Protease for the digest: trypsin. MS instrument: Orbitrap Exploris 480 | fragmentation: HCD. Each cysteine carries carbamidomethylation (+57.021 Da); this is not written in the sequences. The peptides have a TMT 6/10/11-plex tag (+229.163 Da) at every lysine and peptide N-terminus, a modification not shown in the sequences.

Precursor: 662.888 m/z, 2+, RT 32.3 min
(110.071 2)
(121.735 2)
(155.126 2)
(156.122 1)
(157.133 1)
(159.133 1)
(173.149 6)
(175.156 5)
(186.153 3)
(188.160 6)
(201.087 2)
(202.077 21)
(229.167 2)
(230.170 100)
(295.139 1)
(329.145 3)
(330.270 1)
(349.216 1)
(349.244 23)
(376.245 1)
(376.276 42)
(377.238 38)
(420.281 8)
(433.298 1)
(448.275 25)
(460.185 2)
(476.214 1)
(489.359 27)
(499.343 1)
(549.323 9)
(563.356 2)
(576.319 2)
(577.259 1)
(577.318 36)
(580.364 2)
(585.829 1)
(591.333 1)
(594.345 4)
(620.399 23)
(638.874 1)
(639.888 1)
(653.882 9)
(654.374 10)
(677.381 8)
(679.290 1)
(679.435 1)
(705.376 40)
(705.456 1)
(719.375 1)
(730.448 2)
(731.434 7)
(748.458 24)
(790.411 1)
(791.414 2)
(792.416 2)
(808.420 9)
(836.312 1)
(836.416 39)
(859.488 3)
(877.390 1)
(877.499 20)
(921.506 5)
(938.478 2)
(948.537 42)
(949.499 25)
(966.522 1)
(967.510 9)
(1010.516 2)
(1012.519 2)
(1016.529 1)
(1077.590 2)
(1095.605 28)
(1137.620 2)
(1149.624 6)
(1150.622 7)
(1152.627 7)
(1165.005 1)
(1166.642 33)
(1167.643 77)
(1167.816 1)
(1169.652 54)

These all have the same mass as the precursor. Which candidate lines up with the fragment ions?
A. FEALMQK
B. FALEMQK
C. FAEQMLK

Answer: C (FAEQMLK). Matched ions (b and y): 6 for A, 6 for B and 12 for C.

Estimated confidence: high, 99%
Assigned peaks: 201.087 (int AE), 230.170 (intact tag), 329.145 (int AEQ), 349.244 (a1), 376.276 (y1), 377.238 (b1), 420.281 (a2), 448.275 (b2), 460.185 (int AEQM), 489.359 (y2), 549.323 (a3), 577.318 (b3), 620.399 (y3), 653.882 (p-H2O^2), 654.374 (p-NH3^2), 677.381 (a4), 705.376 (b4), 730.448 (y4-H2O), 731.434 (y4-NH3), 748.458 (y4), 808.420 (a5), 836.416 (b5), 859.488 (y5-H2O), 877.499 (y5), 921.506 (a6), 948.537 (y6), 949.499 (b6)